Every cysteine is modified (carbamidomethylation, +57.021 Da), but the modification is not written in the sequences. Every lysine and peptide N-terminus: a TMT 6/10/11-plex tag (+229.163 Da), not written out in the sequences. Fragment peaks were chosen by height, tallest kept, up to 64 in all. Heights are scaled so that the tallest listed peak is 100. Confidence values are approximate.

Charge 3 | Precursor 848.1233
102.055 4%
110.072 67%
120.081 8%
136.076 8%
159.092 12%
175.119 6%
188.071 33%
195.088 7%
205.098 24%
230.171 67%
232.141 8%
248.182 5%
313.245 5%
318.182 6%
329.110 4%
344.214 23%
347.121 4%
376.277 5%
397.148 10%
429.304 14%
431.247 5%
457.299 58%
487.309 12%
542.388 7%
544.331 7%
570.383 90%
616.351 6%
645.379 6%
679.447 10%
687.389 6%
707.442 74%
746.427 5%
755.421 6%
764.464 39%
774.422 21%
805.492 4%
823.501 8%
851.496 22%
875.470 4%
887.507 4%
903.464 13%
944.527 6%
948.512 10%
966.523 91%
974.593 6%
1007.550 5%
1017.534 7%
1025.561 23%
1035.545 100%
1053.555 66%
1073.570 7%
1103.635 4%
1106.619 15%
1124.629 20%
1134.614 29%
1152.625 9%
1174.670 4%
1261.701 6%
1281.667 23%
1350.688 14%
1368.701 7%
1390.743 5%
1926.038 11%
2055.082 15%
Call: NIIHGSDSVESAEKEIGLW
Assignment confidence: firm, 99%
Alternative assignments: -
Modified residues: only the fixed ones | Calculated monoisotopic mass: 2541.3481 Da | Explained intensity: 84% | Bond coverage: 17 of 18 | From protein: Nucleoside diphosphate kinase A (NME1, P15531) | Protein's organism: Homo sapiens | Precursor neutral mass: 2541.348 Da | Cleavage: one end was not made by the enzyme | Order not fixed by the main ion series: I16-G17
Fragment ions:
102.055  imm E
110.072  imm H
159.092  imm W
195.088  internal HG
205.098  y1+
230.171  whole tag
318.182  y2+
344.214  b1+
347.121  internal GSDS
397.148  internal HGSD
429.304  a2+
457.299  b2+
487.309  internal EK
542.388  a3+
570.383  b3+
616.351  internal EKE
645.379  internal SAEK
679.447  a4+
687.389  internal AEKE
707.442  b4+
764.464  b5+
823.501  a6+
851.496  b6+
948.512  b7-H2O+
966.523  b7+
974.593  y6+
1025.561  a8+
1035.545  b8-H2O+
1053.555  b8+
1103.635  y7+
1124.629  a9+
1134.614  b9-H2O+
1152.625  b9+
1174.670  y8+
1261.701  y9+
1281.667  b10+
1350.688  b11-H2O+
1368.701  b11+
1390.743  y10+
1926.038  b14+
2055.082  b15+

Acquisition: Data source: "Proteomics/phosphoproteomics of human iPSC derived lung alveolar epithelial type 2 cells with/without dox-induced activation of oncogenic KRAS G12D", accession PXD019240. The sample originates from Homo sapiens. Sample details: strain: iPSC line with NKX2-1 GFP and SFTPC tdTomato reporters; material: iPSC-derived alveolar epithelial type 2 cells; genotype: doxycycline-inducible KRAS G12D in AAVS1; extract: whole proteome; tmt mix: doxycycline vs vehicle. The peptides result from digestion with trypsin. Tandem mass spectra were obtained on Q Exactive HF-X. The peak lists were processed by MaxQuant, which moves fragments of known charge to their 1+ m/z.